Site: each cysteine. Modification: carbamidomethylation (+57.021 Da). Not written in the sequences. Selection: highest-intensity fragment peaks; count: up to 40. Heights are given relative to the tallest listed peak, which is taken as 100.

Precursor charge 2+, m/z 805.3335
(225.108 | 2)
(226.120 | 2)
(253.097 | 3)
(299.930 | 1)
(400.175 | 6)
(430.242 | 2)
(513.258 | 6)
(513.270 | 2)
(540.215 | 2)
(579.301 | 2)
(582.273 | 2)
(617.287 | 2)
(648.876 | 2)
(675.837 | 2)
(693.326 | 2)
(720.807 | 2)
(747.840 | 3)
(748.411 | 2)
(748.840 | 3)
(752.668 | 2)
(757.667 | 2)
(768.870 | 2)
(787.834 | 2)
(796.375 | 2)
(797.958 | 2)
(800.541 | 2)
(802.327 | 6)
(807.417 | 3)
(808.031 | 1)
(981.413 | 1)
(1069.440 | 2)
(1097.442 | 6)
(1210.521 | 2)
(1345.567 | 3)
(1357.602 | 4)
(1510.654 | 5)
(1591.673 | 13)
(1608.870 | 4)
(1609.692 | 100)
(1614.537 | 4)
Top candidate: DHFLCEDDSCLAK
Certainty: highly likely
PTMs: only the fixed ones; Formula: C66H100N18O25S2; Monoisotopic mass: 1608.6548 Da; Precursor error: -1.5 ppm; Share of listed intensity explained: 62%; Cleavages seen: 6 of 12; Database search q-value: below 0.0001; Stretches of unproven order: C5-E6, D8-K13
Peaks accounted for: {"y6": 693.326, "y9": 1097.442, "y10": 1210.521, "y11": 1357.602, "y12^2": 747.840, "b2": 253.097, "b4": 513.258, "b6": 802.327, "y9-H2O^2": 540.215, "prec": 1609.692}

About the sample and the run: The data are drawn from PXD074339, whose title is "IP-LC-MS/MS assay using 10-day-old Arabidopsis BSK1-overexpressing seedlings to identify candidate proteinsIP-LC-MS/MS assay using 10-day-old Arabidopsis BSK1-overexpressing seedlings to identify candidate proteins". This sample is of Arabidopsis thaliana origin. The study seeks proteins that interact with the kinase BSK1 in Arabidopsis. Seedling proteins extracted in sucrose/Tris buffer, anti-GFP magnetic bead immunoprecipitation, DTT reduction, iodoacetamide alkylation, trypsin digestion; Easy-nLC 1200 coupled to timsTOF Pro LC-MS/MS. Recorded for this sample: material: seedlings; time: 10 days; extract: anti-GFP immunoprecipitation. Digestion protease: trypsin. Run on timsTOF Pro, fragmented with CID.